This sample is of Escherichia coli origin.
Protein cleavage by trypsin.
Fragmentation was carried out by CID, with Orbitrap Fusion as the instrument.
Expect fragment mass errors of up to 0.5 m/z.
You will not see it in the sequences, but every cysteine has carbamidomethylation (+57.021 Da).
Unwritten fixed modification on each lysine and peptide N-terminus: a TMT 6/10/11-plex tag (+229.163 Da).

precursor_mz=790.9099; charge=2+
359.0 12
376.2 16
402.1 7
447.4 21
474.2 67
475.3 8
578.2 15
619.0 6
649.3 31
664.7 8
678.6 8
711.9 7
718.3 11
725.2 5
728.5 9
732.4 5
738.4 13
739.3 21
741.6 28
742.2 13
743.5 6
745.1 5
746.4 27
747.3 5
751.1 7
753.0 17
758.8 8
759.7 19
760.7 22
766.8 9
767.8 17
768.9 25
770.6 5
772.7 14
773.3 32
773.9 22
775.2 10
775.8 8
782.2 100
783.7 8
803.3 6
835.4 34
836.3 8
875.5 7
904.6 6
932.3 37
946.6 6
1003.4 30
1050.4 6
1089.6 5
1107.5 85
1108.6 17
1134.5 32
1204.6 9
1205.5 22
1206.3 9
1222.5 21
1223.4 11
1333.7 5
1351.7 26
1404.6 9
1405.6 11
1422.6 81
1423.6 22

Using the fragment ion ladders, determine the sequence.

The neutral mass is 1579.805 Da for the 2+ precursor at m/z 790.9099.

From the C-terminus, the y series, with water plus one proton (19.018) as its origin:
y1 376.2: +357.2 = K(+229.16)
y2 447.4: +71.2 = A
y4 649.3: +201.9 = maybe A + M, or D + S, or T + T; order not shown
y 835.4: +186.1 = maybe W, or A + D, or E + G, or S + V; order not shown
y 1107.5: +272.1 = a stretch of undetermined residues
y 1222.5: +115.0 = D
Gap between the last y ion and the whole peptide (MH+): 358.3 = E with the terminal +229.16

Reading from the N-terminal end, the b series starts at a proton (1.007):
b2 474.2: +473.2 = maybe D + E, or F + P, or L/I + M, or M(+15.99) + P, after taking off the terminal +229.16; order not shown
b 746.4: +272.2 = a stretch of undetermined residues
b 803.3: +56.9 = G
b 932.3: +129.0 = E
b 1003.4: +71.1 = A
b 1134.5: +131.1 = M
b 1205.5: +71.0 = A
Between the last b ion and the whole peptide (MH+ - H2O): 357.3 = K(+229.16)

What the steps support is ED<gap 272.2>GEAMAK; they leave the rest open.

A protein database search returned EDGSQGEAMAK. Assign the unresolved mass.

GSQ weighs 272.112, for the gap of 272.2.
Its calculated mass is 1579.792 Da, and the precursor gives 1579.805.

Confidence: very strong
Explained peaks:
376.2 y1
447.4 y2
649.3 y4
835.4 y6
1107.5 y9
1222.5 y10
474.2 b2
746.4 b5
803.3 b6
932.3 b7
1003.4 b8
1134.5 b9
1205.5 b10
946.6 y7-NH3
1089.6 y9-H2O
1204.6 y10-H2O
718.3 a5
782.2 precursor-H2O++
475.3 b2 M+1
747.3 b5 M+1
836.3 y6 M+1
1108.6 y9 M+1
1223.4 y10 M+1